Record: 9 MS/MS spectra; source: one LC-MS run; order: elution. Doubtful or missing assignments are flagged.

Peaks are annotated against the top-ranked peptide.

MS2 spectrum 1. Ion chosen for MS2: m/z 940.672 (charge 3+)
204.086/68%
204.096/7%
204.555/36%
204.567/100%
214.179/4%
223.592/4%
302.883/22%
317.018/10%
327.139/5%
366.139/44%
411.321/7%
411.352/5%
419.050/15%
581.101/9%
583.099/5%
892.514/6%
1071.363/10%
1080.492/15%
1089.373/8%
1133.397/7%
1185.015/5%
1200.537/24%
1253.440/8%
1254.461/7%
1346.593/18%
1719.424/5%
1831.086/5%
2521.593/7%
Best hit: unknown
Observed mass: 2818.994 Da

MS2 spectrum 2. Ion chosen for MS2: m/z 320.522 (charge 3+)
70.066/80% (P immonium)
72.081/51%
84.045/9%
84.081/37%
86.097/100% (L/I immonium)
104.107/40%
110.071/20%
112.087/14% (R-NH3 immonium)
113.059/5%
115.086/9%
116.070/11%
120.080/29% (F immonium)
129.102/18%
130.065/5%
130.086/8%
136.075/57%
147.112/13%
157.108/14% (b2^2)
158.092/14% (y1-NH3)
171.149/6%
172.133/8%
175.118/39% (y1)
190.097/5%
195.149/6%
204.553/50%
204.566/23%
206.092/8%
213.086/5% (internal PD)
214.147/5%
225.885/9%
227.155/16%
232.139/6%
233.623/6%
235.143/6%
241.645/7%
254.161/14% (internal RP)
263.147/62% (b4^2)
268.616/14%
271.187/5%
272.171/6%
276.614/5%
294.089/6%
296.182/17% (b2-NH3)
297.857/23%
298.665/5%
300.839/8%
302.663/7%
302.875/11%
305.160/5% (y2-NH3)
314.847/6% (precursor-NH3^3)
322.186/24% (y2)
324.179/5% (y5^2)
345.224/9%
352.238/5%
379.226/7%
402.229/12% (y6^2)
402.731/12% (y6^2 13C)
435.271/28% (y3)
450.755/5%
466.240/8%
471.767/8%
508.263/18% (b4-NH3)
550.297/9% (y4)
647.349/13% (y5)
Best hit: RRPDLFR (prob. 99%)
Explained intensity: 47%; Observed mass: 958.544 Da

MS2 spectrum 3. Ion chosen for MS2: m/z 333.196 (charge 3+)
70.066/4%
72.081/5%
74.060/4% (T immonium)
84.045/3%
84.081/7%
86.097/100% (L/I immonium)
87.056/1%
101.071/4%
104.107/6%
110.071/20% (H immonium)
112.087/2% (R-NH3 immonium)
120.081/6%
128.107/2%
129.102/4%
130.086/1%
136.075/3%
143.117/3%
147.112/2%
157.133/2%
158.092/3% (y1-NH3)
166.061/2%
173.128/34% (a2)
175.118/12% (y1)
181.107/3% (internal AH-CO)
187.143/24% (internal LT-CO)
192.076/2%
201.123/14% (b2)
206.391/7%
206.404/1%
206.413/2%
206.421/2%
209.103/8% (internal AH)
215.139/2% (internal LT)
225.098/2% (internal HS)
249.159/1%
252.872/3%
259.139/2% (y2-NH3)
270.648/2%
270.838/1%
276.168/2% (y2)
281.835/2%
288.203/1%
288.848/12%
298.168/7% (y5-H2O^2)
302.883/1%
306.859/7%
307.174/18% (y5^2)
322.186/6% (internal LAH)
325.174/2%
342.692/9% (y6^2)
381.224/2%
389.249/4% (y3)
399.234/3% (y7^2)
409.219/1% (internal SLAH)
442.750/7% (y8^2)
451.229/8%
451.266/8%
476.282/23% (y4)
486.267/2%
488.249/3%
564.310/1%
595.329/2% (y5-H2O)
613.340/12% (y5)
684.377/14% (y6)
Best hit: ISLAHSLTR (prob. 99%)
Explained intensity: 73%; Observed mass: 996.566 Da

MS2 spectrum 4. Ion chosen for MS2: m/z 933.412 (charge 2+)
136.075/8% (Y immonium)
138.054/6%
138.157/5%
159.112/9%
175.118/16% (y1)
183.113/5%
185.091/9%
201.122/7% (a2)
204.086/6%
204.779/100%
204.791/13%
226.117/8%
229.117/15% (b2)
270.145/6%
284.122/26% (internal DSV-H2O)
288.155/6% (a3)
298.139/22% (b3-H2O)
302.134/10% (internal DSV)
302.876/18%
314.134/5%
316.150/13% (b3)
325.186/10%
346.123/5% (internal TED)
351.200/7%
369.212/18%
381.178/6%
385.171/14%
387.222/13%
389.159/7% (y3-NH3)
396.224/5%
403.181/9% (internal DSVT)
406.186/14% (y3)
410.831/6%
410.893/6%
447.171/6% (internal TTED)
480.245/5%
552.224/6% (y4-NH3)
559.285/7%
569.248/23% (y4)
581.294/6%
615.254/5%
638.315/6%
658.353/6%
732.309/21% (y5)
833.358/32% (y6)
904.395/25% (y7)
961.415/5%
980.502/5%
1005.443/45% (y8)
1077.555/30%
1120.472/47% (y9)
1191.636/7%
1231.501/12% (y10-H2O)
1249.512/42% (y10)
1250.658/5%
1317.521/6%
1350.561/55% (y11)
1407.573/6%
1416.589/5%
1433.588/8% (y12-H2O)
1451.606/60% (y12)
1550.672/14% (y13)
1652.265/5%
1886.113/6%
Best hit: LDSVTTEDTATYYC[Carbamidomethyl]AR (prob. 99%)
Explained intensity: 59%; Observed mass: 1864.809 Da

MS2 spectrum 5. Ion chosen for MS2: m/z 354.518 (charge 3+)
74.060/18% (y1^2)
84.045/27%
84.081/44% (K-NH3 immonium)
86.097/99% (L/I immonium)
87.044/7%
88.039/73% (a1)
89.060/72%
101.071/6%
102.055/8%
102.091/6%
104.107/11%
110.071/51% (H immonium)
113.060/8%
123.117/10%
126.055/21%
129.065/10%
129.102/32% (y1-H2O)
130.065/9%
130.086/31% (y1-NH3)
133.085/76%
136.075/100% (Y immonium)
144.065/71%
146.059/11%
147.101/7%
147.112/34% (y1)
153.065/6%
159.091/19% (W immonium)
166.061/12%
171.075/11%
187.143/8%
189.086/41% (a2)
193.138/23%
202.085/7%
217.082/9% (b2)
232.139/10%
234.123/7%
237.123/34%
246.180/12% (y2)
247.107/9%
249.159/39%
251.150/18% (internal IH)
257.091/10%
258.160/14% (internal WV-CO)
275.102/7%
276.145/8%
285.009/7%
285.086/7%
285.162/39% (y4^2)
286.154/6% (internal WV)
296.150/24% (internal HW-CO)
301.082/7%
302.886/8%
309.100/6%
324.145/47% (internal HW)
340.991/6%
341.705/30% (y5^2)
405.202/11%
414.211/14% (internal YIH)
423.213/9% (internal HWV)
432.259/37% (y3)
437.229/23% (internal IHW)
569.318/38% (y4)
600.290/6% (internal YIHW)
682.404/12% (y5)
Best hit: DTYIHWVK (prob. 99%)
Explained intensity: 60%; Observed mass: 1060.532 Da

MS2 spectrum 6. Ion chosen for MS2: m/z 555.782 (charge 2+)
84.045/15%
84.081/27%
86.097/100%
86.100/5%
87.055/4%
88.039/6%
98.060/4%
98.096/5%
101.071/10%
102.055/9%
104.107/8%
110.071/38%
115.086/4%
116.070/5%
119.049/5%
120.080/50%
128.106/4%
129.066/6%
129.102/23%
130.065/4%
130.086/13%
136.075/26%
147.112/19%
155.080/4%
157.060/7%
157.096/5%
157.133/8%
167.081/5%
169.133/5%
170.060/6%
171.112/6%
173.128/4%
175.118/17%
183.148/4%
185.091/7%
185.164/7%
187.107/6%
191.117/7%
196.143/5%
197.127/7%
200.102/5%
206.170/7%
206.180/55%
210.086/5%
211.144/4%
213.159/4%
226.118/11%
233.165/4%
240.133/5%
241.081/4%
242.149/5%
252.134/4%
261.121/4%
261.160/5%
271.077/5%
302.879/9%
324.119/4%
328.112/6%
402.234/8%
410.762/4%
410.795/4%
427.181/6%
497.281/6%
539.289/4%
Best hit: unassigned
Observed mass: 1109.549 Da

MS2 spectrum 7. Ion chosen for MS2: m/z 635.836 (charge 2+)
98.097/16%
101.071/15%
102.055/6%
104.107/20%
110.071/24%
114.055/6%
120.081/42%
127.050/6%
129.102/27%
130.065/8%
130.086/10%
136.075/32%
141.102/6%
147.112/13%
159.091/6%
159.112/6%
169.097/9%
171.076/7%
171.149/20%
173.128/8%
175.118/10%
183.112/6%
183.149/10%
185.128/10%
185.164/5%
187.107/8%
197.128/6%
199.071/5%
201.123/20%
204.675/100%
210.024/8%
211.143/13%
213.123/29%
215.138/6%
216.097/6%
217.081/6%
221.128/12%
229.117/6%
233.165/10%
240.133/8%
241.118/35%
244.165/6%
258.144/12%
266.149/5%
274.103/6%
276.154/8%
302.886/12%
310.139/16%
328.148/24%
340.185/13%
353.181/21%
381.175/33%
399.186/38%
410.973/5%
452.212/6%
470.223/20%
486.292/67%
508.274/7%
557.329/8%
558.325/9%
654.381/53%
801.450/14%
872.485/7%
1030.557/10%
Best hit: no peptide assigned
Observed mass: 1269.657 Da

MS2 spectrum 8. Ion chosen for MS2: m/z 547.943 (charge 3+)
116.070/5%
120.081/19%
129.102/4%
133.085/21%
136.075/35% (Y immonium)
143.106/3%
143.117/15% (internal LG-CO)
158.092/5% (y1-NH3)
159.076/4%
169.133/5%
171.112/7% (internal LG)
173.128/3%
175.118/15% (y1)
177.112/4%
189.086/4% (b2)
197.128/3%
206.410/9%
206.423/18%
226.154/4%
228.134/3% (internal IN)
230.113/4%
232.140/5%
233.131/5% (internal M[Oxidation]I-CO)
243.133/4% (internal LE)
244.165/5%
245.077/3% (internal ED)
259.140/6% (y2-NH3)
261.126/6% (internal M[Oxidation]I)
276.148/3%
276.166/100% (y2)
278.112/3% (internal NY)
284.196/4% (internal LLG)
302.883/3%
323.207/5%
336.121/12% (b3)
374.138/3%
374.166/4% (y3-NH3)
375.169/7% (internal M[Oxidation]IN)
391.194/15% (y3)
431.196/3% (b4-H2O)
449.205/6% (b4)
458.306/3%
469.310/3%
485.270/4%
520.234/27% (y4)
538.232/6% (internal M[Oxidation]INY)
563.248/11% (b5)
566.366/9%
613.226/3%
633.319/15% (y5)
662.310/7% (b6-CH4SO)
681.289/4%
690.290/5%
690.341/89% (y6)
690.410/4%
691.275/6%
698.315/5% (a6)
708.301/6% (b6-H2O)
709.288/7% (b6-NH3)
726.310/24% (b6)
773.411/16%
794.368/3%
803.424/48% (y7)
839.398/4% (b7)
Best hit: STM[Oxidation]INYLLGLEDTR (prob. 99%)
Explained intensity: 73%; Observed mass: 1640.807 Da

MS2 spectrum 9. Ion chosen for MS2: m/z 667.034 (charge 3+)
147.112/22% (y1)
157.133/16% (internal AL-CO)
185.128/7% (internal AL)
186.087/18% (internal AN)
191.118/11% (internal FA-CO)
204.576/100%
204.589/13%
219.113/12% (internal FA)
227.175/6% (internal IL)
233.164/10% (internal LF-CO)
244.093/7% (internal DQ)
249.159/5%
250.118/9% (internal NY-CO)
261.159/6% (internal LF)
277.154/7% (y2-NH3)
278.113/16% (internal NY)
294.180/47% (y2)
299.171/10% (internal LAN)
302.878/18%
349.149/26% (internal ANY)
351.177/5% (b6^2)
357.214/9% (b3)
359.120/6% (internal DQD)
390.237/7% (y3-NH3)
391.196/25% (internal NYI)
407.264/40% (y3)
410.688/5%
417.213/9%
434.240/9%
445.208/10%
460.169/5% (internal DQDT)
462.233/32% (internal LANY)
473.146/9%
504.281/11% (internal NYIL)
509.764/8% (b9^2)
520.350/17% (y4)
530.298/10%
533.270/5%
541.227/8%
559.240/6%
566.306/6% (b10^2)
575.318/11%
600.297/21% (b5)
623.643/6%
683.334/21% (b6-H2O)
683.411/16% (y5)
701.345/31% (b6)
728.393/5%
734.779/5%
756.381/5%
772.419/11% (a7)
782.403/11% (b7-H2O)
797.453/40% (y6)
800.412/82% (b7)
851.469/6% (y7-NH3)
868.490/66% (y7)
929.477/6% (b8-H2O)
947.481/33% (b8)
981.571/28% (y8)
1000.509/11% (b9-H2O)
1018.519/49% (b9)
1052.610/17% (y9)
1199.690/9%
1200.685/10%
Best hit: KLDQDTVFALANYILFK (prob. 99%)
Explained intensity: 77%; Observed mass: 1998.080 Da

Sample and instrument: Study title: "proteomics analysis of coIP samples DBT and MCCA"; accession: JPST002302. The specimen is from Mus musculus. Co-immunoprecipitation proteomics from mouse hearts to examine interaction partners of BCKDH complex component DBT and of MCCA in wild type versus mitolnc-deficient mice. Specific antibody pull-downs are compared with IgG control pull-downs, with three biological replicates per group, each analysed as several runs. Sample details: genotype: wild type; treatment: IgG control pull-down. Digestion: trypsin. Tandem mass spectra were obtained on Q Exactive by means of HCD fragmentation.